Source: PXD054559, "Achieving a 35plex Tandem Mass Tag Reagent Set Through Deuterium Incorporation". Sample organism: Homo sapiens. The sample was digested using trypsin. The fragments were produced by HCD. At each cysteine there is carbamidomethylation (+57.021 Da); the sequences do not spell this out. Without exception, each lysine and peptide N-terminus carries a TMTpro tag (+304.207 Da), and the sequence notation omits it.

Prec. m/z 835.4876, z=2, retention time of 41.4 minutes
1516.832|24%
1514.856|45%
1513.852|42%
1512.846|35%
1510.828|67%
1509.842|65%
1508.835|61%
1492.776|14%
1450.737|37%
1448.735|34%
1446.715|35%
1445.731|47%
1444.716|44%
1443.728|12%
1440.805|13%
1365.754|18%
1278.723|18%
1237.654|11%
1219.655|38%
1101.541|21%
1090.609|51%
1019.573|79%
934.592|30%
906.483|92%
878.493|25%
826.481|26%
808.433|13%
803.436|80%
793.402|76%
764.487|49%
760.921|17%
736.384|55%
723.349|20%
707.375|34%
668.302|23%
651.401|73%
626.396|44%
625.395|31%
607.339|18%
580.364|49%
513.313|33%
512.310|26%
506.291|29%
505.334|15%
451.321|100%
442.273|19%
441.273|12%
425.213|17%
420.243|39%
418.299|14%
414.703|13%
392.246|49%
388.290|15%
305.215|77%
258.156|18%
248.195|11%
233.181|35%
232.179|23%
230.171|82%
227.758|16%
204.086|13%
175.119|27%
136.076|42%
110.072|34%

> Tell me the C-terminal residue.
Lysine (K)

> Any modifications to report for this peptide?
None.

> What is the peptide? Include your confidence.
SGGTEGLLAEK (99%)

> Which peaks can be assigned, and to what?
intact tag: 305.215
b1: 392.246
y1: 451.321
b3: 506.291
y2: 580.364
b4: 607.339
y3: 651.401
b5: 736.384
y4: 764.487
b6: 793.402
precursor-H2O++: 826.481
a7: 878.493
b7: 906.483
y6: 934.592
b8: 1019.573
b9: 1090.609
b10: 1219.655
y10: 1278.723

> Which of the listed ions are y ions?
y1, y2, y3, y4, y6 and y10.